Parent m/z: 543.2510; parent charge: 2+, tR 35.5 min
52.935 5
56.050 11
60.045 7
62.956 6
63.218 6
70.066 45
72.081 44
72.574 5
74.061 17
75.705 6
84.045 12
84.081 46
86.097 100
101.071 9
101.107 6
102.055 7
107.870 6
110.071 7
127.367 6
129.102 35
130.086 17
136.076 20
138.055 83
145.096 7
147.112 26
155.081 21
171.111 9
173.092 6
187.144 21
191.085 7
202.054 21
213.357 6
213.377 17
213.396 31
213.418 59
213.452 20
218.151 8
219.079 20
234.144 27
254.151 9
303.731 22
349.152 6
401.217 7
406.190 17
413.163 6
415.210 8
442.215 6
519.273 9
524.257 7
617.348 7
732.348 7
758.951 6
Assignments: 147.112 = y(1), 234.144 = y(2), 406.190 = y(4), 519.273 = y(5), 219.079 = b(2), 129.102 = y(1)-H2O, 130.086 = y(1)-NH3, 155.081 = b(2)-CH4SO, 191.085 = a(2), 349.152 = internal YNA, 60.045 = Imm-S, 84.081 = Imm-K-NH3, 86.097 = Imm-L/I, 101.107 = Imm-K, 136.076 = Imm-Y
Best candidate: AM(+15.99)YNALGDSK
Assignment confidence: 99%
Close rivals: none found
Mods: oxidation on M2
Formula: C45H72N12O17S
Monoisotopic mass: 1084.4859 Da
Error: +1.4 ppm
Matched intensity: 39%
Cleavages seen: 5 of 9
Protein match: Divalent metal cation transporter MntH (mntH, A0A3F3GZK3)
Organism: Fructobacillus tropaeoli
Order not shown by the fragments: A1-M2, Y3-A5, G7-D8

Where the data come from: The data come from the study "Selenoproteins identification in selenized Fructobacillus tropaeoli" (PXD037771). Organism(s): Fructobacillus tropaeoli. Sample details: strain: CRL 2034; material: cell-free extract; medium: MRSf; time: 24 h growth; extract: size-exclusion chromatography selenium peak fraction, trypsin digest. Protease for the digest: trypsin. For these measurements the instrument was Q Exactive HF and fragmentation was done by HCD.